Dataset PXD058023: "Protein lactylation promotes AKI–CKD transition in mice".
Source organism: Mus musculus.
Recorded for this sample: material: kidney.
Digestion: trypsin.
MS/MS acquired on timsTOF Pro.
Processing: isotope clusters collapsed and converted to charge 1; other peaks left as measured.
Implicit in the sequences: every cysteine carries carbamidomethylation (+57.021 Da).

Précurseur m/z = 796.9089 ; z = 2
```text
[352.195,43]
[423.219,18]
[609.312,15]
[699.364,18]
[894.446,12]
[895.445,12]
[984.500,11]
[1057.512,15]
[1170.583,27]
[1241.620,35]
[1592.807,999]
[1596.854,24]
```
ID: HK[hydroxyisobutyryl]AWGLDYLFEK (confidence 40%); alternatively something unlisted (confidence 60%)
Ions assigned:
m/z 352.195: b2
m/z 423.219: y3
m/z 609.312: b4
m/z 699.364: y5
m/z 894.446: b7
m/z 895.445: b7 13C
m/z 984.500: y8
m/z 1057.512: b8
m/z 1170.583: b9
m/z 1241.620: y10
m/z 1592.807: precursor